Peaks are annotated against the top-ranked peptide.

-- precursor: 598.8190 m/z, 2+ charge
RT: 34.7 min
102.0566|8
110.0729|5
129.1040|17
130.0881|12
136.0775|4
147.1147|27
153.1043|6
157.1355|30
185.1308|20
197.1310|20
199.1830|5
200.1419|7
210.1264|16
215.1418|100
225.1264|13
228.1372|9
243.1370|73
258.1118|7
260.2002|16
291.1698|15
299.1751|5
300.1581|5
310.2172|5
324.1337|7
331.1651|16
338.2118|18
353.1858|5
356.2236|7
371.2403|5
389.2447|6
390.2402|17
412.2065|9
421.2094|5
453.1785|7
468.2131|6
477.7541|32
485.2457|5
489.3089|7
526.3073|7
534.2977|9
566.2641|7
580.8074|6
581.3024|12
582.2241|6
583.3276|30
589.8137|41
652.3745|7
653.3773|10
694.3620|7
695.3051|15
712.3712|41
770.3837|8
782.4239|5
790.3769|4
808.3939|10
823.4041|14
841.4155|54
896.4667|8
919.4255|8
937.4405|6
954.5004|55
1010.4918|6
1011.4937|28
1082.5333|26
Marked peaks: 147.11 (y1), 260.20 (y2), 389.24 (y3), 526.31 (y4), 583.33 (y5), 712.37 (y6), 841.42 (y7), 421.21 (y7²⁺), 954.50 (y8), 477.75 (y8²⁺), 534.30 (y9²⁺), 243.14 (b2), 356.22 (b3), 808.39 (b7), 937.44 (b8), 129.10 (y1-H2O), 130.09 (y1-NH3), 694.36 (y6-H2O), 823.40 (y7-H2O), 412.21 (y7-H2O²⁺), 225.13 (b2-H2O), 338.21 (b3-H2O), 790.38 (b7-H2O), 919.43 (b8-H2O), 102.06 (a1), 215.14 (a2), 589.81 (precursor-H2O²⁺), 324.13 (int(EGH)), 453.18 (int(EEGH)), 110.07 (H immonium)
Peptide: ELLEEGHEIK
Confidence: very strong, 99%
Formula: C52H85N13O19 | Theoretical neutral mass: 1195.6085 Da | Matched intensity: 64% | Cleavages seen: 9 of 9 | Observed mass: 1195.623 Da | Order taken from the database: none
Likely also present: IADNEYVVGSK, 2+, precursor 597.81. Ions: 185.13 (b2), 291.17 (y3), 300.16 (b3), 390.24 (y4), 489.31 (y5), 652.37 (y6), 1010.49 (y9)

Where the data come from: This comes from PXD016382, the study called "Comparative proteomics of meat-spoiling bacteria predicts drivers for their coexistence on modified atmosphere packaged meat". Sample conditions: material: bacterial cells; medium: meat simulation medium; time: exponential growth phase. Enzymatic digestion was performed using trypsin. For these measurements the instrument was Q Exactive HF-X and fragmentation was done by HCD.